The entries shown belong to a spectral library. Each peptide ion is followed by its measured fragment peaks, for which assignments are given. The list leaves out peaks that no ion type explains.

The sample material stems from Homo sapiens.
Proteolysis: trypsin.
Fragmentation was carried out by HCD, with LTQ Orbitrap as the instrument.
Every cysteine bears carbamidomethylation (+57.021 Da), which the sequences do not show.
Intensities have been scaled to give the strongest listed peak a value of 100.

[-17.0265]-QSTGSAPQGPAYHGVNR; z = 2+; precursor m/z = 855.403
175.118 5 y1
198.123 3 internal PQ-CO
226.118 14 internal PQ
282.108 3 b3-H2O
283.139 11 internal PQG
289.161 9 y2
300.119 2 b3
339.129 10 b4-H2O
354.178 2 internal APQG
357.139 19 b4
388.228 3 y3
416.176 4 a5
426.161 50 b5-H2O
444.172 16 b5
445.251 24 y4
451.229 6 internal PQGPA
457.234 2 y8++
485.744 6 y9++
497.198 26 b6-H2O
515.208 8 b6
541.262 6 y10-NH3++
549.774 3 y10++
582.309 27 y5
589.791 6 y11-NH3++
598.300 99 y11++
614.291 5 internal PQGPAY
633.819 17 y12++
677.331 2 y13++
705.847 3 y14++
740.320 2 b8
745.371 12 y6
756.368 3 y15++
797.339 7 b9
816.406 2 y7
846.393 10 parent-H2O++
846.892 19 parent-NH3++
913.460 31 y8
953.457 3 y9-NH3
970.480 54 y9
1081.511 3 y10-NH3
1098.540 12 y10
1178.567 7 y11-NH3
1195.591 100 y11
1265.546 7 b13
1322.560 2 b14
1421.633 4 b15
1535.682 2 b16
1536.686 2 b16 iso1
Match confidence: firm, 99%